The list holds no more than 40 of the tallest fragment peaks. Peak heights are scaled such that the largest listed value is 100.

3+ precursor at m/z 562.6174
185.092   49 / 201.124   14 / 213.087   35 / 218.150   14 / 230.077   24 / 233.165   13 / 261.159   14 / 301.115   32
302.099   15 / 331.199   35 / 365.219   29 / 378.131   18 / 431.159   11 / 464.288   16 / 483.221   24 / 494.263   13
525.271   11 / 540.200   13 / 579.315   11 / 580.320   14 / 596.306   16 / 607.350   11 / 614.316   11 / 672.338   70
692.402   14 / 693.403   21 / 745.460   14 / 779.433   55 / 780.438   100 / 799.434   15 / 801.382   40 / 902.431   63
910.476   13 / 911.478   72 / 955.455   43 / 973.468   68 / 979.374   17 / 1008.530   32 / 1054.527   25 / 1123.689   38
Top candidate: NDALSLVATEFNTYK - very strong, 99%
Formula: C75H116N18O26
Calculated monoisotopic mass: 1684.8308 Da
Error: -0.3 ppm
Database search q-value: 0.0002
Protein: Post-transcriptional regulator MKT1 (MKT1, P40850)
Position in protein: 763-777
Species: Saccharomyces cerevisiae
Ion assignments:
185.092   49 <?> / 201.124   14 <?> / 213.087   35 <?> / 218.150   14 <?> / 230.077   24 <b2> / 233.165   13 <?> / 261.159   14 <?> / 301.115   32 <b3>
302.099   15 <?> / 331.199   35 <?> / 365.219   29 <?> / 378.131   18 <?> / 431.159   11 <?> / 464.288   16 <?> / 483.221   24 <b5-H2O> / 494.263   13 <?>
525.271   11 <y4> / 540.200   13 <?> / 579.315   11 <?> / 580.320   14 <?> / 596.306   16 <b6-H2O> / 607.350   11 <?> / 614.316   11 <b6> / 672.338   70 <y5>
692.402   14 <?> / 693.403   21 <?> / 745.460   14 <?> / 779.433   55 <?> / 780.438   100 <?> / 799.434   15 <?> / 801.382   40 <y6> / 902.431   63 <y7>
910.476   13 <?> / 911.478   72 <?> / 955.455   43 <y8-H2O> / 973.468   68 <y8> / 979.374   17 <?> / 1008.530   32 <?> / 1054.527   25 <y9-H2O> / 1123.689   38 <?>

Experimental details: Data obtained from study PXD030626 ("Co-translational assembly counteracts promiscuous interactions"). The origin of the sample is Saccharomyces cerevisiae. Sample details: material: affinity pull-down eluate. Proteins were cut into peptides with trypsin. The peptides were measured on Orbitrap Fusion Lumos. Fragments with a clear isotope pattern were recalculated as singly charged ions.